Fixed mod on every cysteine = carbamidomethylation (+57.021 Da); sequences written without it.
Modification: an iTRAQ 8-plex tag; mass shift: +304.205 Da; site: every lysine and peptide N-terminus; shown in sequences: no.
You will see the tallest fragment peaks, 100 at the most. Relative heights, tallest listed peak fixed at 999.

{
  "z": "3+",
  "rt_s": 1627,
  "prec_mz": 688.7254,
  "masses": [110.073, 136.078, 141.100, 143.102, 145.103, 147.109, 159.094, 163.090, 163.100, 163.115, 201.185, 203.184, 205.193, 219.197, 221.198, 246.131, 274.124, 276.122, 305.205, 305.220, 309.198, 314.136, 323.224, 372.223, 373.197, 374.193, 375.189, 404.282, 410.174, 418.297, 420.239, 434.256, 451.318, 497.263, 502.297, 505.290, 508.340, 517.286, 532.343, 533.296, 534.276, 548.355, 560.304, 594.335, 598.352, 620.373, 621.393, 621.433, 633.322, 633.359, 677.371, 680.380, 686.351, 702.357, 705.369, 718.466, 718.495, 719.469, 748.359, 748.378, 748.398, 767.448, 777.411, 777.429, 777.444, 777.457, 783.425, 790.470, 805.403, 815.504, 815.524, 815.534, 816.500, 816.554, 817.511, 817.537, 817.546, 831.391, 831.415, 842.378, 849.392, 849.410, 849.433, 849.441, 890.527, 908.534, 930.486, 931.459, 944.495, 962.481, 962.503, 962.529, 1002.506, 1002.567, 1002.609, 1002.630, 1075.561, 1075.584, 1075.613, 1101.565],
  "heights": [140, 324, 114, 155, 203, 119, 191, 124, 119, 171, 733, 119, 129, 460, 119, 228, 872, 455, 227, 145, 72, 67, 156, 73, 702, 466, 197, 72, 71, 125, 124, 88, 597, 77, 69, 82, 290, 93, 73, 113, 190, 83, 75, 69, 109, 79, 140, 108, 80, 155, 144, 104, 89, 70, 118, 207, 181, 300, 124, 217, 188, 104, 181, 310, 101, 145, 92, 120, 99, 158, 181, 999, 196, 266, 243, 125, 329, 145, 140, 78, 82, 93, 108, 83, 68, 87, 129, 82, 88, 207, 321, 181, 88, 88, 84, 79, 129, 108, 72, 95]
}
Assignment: DNVDTLIVIPNDK
Posterior probability: 90%
Modified residues: only the fixed ones
Elemental formula: C77[13C]14H154N22[15N]2O29
Calculated monoisotopic mass: 2063.1724 Da
Precursor mass error: -8.7 ppm
Share of listed intensity explained: 13%
Cleavages seen: 11 of 12
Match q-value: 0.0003
Measured neutral mass: 2063.154 Da
Order not shown by the fragments: N11-D12
Marked peaks:
420.239,b1+
451.318,y1+
534.276,b2+
633.359,b3+
680.380,y3+
748.378,b4+
777.444,y4+
831.415,b5-H2O+
849.433,b5+
890.527,y5+
944.495,b6-H2O+
962.503,b6+
1075.584,b7+

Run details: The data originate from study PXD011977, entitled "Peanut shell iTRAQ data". Derived from Arachis hypogaea. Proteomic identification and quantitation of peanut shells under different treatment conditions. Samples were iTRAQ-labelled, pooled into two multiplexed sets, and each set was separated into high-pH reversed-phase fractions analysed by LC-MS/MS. Sample details: run type: fraction series; material: shell; extract: high-pH reversed-phase peptide fraction; itraq channels: mixed treatment conditions. Proteins were subjected to digestion with trypsin. The peptides were measured on TripleTOF 5600.